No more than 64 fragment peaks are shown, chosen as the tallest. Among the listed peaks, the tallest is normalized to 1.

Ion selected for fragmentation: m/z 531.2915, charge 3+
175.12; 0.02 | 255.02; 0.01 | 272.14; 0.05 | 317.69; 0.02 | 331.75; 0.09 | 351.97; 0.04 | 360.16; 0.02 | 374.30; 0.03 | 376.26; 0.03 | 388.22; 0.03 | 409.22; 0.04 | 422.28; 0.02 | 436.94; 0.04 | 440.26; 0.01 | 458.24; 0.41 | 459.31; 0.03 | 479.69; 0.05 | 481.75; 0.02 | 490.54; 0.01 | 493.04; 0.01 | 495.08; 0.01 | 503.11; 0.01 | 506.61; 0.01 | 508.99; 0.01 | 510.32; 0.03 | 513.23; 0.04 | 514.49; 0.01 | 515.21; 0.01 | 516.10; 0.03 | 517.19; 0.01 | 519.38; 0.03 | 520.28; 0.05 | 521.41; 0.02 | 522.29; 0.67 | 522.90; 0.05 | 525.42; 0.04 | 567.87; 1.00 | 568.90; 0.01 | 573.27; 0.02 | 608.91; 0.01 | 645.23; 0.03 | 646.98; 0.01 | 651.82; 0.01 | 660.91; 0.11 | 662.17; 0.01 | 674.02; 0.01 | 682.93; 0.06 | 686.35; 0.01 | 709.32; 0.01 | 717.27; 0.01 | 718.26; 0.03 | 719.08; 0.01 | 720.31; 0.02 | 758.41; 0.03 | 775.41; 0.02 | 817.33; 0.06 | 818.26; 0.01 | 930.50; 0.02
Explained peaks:
272.14 y2 +PR
458.24 y3 +W
573.27 y4 +D
817.33 y6 +PF
409.22 y6++
930.50 y7 +L
331.75 b3++ +[TMT6plex]-RFE
388.22 b4++ +L
436.94 b5++ +P
510.32 b6++ +F
567.87 b7++ +D
660.91 b8++ +W
758.41 b4-NH3
525.42 p-H2O+++
459.31 y3 iso1
818.26 y6 iso1
Candidate sequences:
1) [TMT6plex]-RFELPFDWPR [0.99]
Modifications: a TMT 6/10/11-plex tag on the N-terminus | Calculated monoisotopic mass: 1590.8510 Da | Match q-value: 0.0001 | Neutral mass: 1590.853 Da | Stretches of unproven order: R1-E3, P9-R10

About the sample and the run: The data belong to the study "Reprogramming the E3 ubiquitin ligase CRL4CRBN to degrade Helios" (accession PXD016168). The sample was obtained from Homo sapiens. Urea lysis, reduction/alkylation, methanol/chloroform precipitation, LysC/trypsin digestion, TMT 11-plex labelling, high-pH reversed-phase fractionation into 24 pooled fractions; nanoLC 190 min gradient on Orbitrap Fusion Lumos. Recorded for this sample: run type: fraction series; strain: Jurkat; material: cells; health: T-cell acute lymphoblastic leukemia cell line; time: 4 hours; tmt channels: vehicle (DMSO) x3, ALV1 1 µM, ALV2 1 µM; fraction: 3. Peptides were produced with trypsin as the protease. Tandem mass spectra were obtained on Orbitrap Fusion Lumos by means of CID fragmentation. Fragments were measured at unit resolution, so match them within 0.5 m/z.